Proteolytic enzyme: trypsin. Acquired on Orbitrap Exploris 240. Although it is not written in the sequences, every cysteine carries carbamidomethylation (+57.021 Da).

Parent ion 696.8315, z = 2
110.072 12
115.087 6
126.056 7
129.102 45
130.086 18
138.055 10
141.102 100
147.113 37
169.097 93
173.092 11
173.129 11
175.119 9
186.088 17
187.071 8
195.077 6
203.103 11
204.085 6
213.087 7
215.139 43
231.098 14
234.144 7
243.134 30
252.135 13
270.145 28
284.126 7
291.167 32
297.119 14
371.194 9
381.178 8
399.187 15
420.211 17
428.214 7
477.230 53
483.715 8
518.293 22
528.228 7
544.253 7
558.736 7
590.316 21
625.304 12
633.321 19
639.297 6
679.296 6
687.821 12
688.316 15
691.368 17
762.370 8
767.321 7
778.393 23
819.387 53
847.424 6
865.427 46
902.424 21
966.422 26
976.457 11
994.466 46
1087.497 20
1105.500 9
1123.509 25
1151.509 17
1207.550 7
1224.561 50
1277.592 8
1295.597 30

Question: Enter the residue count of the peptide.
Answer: A total of 14 residues.

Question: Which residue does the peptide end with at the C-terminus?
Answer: It is lysine (K).

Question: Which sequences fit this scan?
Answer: PATEESSTLGEGSK (prob. 0.99)

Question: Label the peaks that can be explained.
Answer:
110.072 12 ?
115.087 6 ?
126.056 7 ?
129.102 45 y1-H2O
130.086 18 y1-NH3
138.055 10 ?
141.102 100 a2
147.113 37 y1
169.097 93 b2
173.092 11 internal AT
173.129 11 ?
175.119 9 ?
186.088 17 ?
187.071 8 internal GE
195.077 6 ?
203.103 11 internal TE-CO
204.085 6 ?
213.087 7 internal TE-H2O
215.139 43 internal TL
231.098 14 internal TE
234.144 7 y2
243.134 30 ?
252.135 13 b3-H2O
270.145 28 b3
284.126 7 ?
291.167 32 y3
297.119 14 ?
371.194 9 a4
381.178 8 b4-H2O
399.187 15 b4
420.211 17 y4
428.214 7 ?
477.230 53 y5
483.715 8 ?
518.293 22 ?
528.228 7 b5
544.253 7 ?
558.736 7 ?
590.316 21 y6
625.304 12 ?
633.321 19 ?
639.297 6 y13-H2O^2+
679.296 6 ?
687.821 12 precursor-H2O^2+
688.316 15 precursor-NH3^2+
691.368 17 y7
762.370 8 ?
767.321 7 ?
778.393 23 y8
819.387 53 ?
847.424 6 y9-H2O
865.427 46 y9
902.424 21 ?
966.422 26 ?
976.457 11 y10-H2O
994.466 46 y10
1087.497 20 ?
1105.500 9 y11-H2O
1123.509 25 y11
1151.509 17 ?
1207.550 7 ?
1224.561 50 y12
1277.592 8 y13-H2O
1295.597 30 y13

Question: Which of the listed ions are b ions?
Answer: b2, b3, b4 and b5.

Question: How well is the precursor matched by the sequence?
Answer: Taking 696.8281 as the calculated m/z, the error equals +4.9 ppm.